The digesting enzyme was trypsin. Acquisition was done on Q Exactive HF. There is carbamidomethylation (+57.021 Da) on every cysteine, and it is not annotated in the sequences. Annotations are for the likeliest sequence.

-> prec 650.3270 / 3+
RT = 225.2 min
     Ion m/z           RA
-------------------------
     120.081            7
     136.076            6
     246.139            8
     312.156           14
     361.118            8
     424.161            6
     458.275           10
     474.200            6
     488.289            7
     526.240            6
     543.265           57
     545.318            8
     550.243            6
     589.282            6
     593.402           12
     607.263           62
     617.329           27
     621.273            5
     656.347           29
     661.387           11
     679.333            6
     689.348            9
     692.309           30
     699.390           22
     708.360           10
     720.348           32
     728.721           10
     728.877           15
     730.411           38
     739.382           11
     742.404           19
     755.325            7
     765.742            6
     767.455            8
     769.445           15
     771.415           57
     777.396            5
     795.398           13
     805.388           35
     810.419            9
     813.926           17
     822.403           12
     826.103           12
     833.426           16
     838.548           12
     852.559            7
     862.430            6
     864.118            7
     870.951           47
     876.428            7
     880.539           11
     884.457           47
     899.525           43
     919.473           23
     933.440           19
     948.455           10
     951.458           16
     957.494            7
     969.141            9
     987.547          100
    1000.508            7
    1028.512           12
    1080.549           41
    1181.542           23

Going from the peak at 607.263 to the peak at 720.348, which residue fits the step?
A difference of 113.085 is observed; it matches leucine or isoleucine (L/I), residue mass 113.084.

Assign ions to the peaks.
y(4): 550.243
y(5): 607.263
y(6): 720.348
y(7): 833.426
y(8): 948.455
b(5): 621.273
b(6): 692.309
b(7): 805.388
y(5)-CH4SO: 543.265
y(8)-CH4SO: 884.457
y(12)-NH3²⁺: 656.347
a(7): 777.396
Imm-F: 120.081

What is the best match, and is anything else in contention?
- AFICEALPVDLIGM(+15.99)NNR, confident

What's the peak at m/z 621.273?
m/z 621.273 is due to b(5), that is, the first 5 residues (AFICE), charge 1+.

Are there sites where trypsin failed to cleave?
Zero.

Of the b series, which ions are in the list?
b5, b6 and b7.

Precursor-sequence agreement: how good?
theoretical_mz=650.3255; error=+2.3 ppm.